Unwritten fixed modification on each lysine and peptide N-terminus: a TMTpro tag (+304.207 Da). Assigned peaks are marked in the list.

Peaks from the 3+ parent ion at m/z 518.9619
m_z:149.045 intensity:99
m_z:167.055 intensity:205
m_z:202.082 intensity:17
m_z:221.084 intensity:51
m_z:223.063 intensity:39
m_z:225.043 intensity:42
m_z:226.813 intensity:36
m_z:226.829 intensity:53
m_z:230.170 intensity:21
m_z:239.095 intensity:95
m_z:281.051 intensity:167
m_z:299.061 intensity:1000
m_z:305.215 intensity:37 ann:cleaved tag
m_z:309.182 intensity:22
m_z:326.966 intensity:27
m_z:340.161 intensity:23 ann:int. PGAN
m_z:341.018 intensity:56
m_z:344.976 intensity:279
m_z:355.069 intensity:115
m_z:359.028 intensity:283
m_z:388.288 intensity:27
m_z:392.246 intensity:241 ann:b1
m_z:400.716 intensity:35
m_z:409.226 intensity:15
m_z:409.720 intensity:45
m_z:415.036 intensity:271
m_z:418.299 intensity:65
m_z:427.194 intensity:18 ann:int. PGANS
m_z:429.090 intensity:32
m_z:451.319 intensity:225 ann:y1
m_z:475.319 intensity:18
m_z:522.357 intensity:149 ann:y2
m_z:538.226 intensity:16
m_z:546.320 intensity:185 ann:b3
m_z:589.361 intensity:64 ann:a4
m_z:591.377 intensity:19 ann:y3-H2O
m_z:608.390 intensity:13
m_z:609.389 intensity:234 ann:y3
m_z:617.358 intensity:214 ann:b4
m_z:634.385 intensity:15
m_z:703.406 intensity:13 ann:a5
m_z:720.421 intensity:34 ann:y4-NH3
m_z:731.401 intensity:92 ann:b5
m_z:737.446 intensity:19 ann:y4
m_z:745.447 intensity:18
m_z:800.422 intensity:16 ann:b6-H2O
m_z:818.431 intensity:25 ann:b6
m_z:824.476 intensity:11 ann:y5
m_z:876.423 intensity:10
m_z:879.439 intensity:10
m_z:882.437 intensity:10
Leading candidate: SPGANSQSAK
Estimated confidence: near certain
Formula: C53[13C]14H113N15[15N]4O22; Monoisotopic mass: 1553.8659 Da; Intensity explained: 34%; Cleavages seen: 8 of 9; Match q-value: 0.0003; Protein's organism: Bdellovibrio bacteriovorus; Precursor neutral mass: 1553.864 Da

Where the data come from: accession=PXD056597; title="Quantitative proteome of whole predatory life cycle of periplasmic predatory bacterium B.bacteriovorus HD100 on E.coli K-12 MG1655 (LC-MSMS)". Organism of origin: Bdellovibrio bacteriovorus HD100. Sample details: strain: HD100 and K-12 MG1655; material: cell pellet; genotype: wild type; medium: Ca/HEPES buffer. Proteins were cut into peptides with trypsin. Acquisition instrument: Orbitrap Fusion Lumos.